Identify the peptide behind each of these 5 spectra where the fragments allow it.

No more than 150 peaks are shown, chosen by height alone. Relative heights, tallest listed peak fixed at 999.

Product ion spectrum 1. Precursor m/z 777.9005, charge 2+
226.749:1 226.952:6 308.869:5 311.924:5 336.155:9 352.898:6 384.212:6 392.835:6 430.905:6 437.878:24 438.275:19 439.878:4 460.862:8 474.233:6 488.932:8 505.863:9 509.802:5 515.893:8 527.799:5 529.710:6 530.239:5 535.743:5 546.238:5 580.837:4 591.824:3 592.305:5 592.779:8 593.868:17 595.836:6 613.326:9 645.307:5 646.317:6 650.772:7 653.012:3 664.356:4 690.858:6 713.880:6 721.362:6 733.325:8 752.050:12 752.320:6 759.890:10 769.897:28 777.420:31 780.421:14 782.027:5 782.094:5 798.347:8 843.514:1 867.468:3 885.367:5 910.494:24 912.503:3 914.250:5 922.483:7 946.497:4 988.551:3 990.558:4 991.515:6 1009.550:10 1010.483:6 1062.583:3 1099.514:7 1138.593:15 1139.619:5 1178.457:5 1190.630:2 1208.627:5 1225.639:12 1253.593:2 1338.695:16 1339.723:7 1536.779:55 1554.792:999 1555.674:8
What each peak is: 438.28 [y3 +YKK], 910.49 [y6 +EEK[+86.0368]], 1009.55 [y7 +V], 1138.59 [y8 +E], 1225.64 [y9 +S], 613.33 [y9++], 546.24 [b5], 645.31 [b6 +V], 1208.63 [y9-NH3], 1099.51 [b9-H2O], 1554.79 [precursor]
Assignment: ESLSEVEEK[+86.0368]YKK
Chance of being right: 35%

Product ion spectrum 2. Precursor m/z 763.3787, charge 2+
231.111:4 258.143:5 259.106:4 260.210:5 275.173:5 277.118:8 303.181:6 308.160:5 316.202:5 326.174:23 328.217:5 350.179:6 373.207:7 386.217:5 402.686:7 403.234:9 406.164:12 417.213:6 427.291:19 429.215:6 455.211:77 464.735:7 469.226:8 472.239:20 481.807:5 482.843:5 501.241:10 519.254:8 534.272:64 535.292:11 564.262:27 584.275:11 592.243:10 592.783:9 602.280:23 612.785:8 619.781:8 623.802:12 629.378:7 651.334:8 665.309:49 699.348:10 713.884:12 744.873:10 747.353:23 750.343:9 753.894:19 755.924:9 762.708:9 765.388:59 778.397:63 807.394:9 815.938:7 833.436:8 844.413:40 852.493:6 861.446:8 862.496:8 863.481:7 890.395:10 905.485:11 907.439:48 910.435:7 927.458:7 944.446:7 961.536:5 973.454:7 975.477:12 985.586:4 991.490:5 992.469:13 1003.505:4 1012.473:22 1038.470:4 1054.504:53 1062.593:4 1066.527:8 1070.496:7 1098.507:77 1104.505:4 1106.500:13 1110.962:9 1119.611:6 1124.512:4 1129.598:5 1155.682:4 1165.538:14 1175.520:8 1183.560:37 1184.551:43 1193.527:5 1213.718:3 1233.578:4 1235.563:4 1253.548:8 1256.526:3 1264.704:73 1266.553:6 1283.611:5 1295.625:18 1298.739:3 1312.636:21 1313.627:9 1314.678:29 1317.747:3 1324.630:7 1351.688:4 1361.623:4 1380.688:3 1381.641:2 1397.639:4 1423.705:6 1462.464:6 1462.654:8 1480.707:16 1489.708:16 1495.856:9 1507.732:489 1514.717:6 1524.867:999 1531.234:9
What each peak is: 275.17 [y2 +QK], 403.23 [y3 +Q], 534.27 [y4 +M], 665.31 [y5 +M], 778.40 [y6 +L], 907.44 [y7 +E], 1054.50 [y8 +F], 1183.56 [y9 +E], 699.35 [y10++ +K[+86.0368]], 472.24 [b3 +QK[+86.0368]E], 861.45 [b6 +FEL], 992.47 [b7 +M], 258.14 [y2-NH3], 519.25 [y8-NH3++], 1165.54 [y9-H2O], 326.17 [b2-NH3], 455.21 [b3-NH3], 602.28 [b4-NH3], 844.41 [b6-NH3], 1106.50 [b8-NH3], 1233.58 [b9-H2O], 1361.62 [b10-H2O], 406.16 [int. EFE]
Assignment: QK[+86.0368]EFELMMQQK
Chance of being right: 90%
Error: +7.3 ppm; Share of listed intensity explained: 19%; Bonds covered: 9 of 10; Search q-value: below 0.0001; Protein match: Guanylate-binding protein 2 (Gbp2, Q9Z0E6); Location: 508-518; Organism: Mus musculus

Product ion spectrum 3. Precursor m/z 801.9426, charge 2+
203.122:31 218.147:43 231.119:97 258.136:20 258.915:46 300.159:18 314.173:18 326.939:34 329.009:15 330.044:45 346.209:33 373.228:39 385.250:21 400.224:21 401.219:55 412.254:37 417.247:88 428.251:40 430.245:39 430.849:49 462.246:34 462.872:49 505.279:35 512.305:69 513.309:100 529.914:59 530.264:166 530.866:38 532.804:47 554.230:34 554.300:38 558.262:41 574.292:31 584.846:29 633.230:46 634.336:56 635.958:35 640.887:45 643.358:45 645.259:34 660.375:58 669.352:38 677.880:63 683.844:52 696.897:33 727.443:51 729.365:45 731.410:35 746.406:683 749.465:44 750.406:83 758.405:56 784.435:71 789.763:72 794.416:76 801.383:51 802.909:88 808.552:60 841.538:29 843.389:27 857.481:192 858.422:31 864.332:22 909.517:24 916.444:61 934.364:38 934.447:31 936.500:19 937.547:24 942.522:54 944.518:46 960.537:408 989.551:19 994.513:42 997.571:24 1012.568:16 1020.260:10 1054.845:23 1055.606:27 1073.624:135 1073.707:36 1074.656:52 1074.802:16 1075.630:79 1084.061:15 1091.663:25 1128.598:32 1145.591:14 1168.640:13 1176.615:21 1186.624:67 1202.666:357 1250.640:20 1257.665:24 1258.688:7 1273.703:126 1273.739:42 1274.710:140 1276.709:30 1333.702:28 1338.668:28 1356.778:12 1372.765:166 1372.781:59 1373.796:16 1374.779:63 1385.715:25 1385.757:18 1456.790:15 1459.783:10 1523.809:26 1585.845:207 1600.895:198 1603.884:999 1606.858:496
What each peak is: 218.15 [y2 +AK], 346.21 [y3 +Q], 417.25 [y4 +A], 746.41 [y7 +SEL], 960.54 [y8 +K[+86.0368]], 1073.62 [y9 +L], 1202.67 [y10 +E], 1273.70 [y11 +A], 1372.77 [y12 +V], 231.12 [b2 +MV], 401.22 [b4 +VA], 530.26 [b5 +E], 643.36 [b6 +L], 857.48 [b7 +K[+86.0368]], 944.52 [b8 +S], 1186.62 [b10 +EL], 1257.67 [b11 +A], 1385.72 [b12 +Q], 1456.79 [b13 +A], 400.22 [y4-NH3], 513.31 [y5-NH3], 729.37 [y7-NH3], 942.52 [y8-H2O], 1055.61 [y9-H2O], 677.88 [y12-H2O++], 1168.64 [b10-H2O], 203.12 [a2], 373.23 [a4], 314.17 [int. AEL], 1274.71 [y11 isotope]
Assignment: MVVAELK[+86.0368]SELAQAK
Chance of being right: 90%
Error: +0.5 ppm; Share of listed intensity explained: 40%; Bonds covered: 11 of 13; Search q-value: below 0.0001; Protein match: A-kinase anchor protein 9 (Akap9, Q70FJ1); Location: 3050-3063; Organism: Mus musculus

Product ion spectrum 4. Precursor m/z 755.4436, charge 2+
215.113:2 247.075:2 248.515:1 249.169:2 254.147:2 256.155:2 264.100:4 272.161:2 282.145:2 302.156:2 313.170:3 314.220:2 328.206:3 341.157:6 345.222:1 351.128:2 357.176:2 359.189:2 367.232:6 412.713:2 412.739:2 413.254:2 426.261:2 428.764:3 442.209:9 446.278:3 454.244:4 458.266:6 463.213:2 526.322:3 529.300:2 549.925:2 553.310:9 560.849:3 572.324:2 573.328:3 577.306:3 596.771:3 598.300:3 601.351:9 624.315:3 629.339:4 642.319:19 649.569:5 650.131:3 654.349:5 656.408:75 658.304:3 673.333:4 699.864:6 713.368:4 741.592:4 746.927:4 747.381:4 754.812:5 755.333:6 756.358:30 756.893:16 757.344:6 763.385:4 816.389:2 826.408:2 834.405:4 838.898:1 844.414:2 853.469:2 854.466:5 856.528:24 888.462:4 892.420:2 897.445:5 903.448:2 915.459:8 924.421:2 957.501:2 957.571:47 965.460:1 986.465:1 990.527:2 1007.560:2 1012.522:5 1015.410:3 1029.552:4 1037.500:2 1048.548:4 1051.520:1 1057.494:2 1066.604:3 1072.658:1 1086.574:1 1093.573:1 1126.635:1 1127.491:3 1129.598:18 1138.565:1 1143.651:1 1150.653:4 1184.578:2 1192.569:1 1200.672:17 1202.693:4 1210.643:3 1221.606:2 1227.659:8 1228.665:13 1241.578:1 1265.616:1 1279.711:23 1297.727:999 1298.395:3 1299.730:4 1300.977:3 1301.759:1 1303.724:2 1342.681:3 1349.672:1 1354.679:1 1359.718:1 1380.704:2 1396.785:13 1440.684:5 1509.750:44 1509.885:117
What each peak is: 345.22 [y3 +IGR], 656.41 [y6 +PIT], 856.53 [y7 +K[+72.0211]], 428.76 [y7++], 957.57 [y8 +T], 1143.65 [y9 +W], 572.32 [y9++], 1200.67 [y10 +G], 1297.73 [y11 +P], 1396.79 [y12 +V], 367.23 [b4], 553.31 [b5 +W], 215.11 [y2-NH3], 1126.64 [y9-NH3], 1279.71 [y11-H2O], 746.93 [precursor-NH3++], 1509.89 [precursor], 254.15 [int. VPG], 272.16 [int. TIG], 442.21 [int. PGWT], 642.32 [int. PGWTK[+72.0211]]
Assignment: LVPGWTK[+72.0211]PITIGR
Chance of being right: 75%

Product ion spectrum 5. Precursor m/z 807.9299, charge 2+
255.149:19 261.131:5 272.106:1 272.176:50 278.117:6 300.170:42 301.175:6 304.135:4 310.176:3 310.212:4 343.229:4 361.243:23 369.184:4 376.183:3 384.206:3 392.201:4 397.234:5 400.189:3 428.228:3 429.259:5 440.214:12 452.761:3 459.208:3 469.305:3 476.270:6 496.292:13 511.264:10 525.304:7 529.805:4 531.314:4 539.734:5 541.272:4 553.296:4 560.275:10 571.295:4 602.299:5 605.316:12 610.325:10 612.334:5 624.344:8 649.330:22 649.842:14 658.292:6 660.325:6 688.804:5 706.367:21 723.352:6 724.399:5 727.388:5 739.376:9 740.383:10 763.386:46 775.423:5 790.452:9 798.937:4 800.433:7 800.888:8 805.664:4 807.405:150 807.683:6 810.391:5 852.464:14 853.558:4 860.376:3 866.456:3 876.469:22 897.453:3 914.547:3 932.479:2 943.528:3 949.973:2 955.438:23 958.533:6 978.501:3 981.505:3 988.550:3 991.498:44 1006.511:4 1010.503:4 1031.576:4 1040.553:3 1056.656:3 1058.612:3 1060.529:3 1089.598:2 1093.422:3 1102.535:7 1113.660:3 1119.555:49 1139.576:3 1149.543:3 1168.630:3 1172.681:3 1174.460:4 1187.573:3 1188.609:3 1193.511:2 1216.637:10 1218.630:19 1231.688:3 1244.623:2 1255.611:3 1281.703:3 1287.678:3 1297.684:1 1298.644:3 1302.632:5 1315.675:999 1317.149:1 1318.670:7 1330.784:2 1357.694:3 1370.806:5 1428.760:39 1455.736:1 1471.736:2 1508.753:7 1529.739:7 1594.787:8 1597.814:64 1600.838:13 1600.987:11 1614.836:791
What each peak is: 361.24 [y2 +K[+86.0368]K], 476.27 [y3 +D], 605.32 [y4 +E], 706.37 [y5 +T], 763.39 [y6 +G], 876.47 [y7 +L], 991.50 [y8 +D], 1119.56 [y9 +Q], 560.28 [y9++], 1218.63 [y10 +V], 1315.68 [y11 +P], 1428.76 [y12 +L], 300.17 [b2 +WL], 496.29 [b4 +PV], 624.34 [b5 +Q], 739.38 [b6 +D], 852.46 [b7 +L], 1139.58 [b10 +GTE], 1102.54 [y9-NH3], 1298.64 [y11-NH3], 649.33 [y11-H2O++], 272.18 [a2], 1614.84 [precursor], 310.21 [int. LPV], 440.21 [int. PVQD], 459.21 [int. EDK[+86.0368]], 553.30 [int. PVQDL], 610.33 [int. PVQDLG], 301.18 [b2 isotope]
Assignment: WLPVQDLGTEDK[+86.0368]K
Chance of being right: 90%
Error: +9.4 ppm; Share of listed intensity explained: 78%; Bonds covered: 11 of 12; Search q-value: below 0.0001; Protein match: Signal peptidase complex subunit 1 (Spcs1, Q9D958); Location: 136-148; Organism: Mus musculus

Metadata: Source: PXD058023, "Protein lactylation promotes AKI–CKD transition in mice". Origin (species): Mus musculus. The proteins were cleaved with trypsin. Instrument = timsTOF Pro. Processing: isotope clusters collapsed and converted to charge 1; other peaks left as measured.